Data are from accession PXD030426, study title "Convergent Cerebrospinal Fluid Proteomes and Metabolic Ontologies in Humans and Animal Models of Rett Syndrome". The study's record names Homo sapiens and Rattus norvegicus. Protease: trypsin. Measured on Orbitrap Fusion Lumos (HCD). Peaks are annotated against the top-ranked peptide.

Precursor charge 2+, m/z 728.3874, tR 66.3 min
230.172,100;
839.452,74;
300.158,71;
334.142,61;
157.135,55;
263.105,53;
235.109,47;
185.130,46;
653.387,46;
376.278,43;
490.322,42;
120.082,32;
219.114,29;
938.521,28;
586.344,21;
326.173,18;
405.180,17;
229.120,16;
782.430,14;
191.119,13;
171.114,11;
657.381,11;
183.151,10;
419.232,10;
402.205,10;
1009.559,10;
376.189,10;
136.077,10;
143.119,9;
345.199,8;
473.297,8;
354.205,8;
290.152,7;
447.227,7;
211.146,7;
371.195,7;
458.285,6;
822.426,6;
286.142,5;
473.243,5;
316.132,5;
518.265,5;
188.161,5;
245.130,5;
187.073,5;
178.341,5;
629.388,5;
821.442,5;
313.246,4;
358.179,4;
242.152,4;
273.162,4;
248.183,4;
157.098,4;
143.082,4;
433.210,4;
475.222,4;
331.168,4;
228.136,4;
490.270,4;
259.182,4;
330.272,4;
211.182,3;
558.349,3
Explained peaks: whole tag (230.17); y5+ (839.45); b3+ (300.16); DFA internal (334.14); a2+ (157.14); DF internal (263.11); DF-CO internal (235.11); b2+ (185.13); y3+ (653.39); y1+ (376.28); y2+ (490.32); imm. F (120.08); FA internal (219.11); y6+ (938.52); LD internal (229.12); y4+ (782.43); FA-CO internal (191.12); AV internal (171.11); a4+ (419.23); y7+ (1009.56); LDF internal (376.19); imm. Y (136.08); AV-CO internal (143.12); y2-NH3+ (473.30); b4+ (447.23); y5-NH3+ (822.43); VGE internal (286.14); b5+ (518.27); GE internal (187.07); y5-H2O+ (821.44); VG internal (157.10); DFAV internal (433.21); AVG internal (228.14); a5+ (490.27)
Suggested sequence: ALDFAVGEYNK(+229.16)
Probability correct: 99%
Mods: a TMT 6/10/11-plex tag on K11
Formula: C64[13C]4H103N14[15N]O20
Theoretical neutral mass: 1454.7608 Da
Mass error: -0.4 ppm
Cleavages seen: 9 of 10
Source protein: Cystatin-C (CST3, P01034)
Protein positions: 52-62
Taxon: Homo sapiens
Measured neutral mass: 1454.760 Da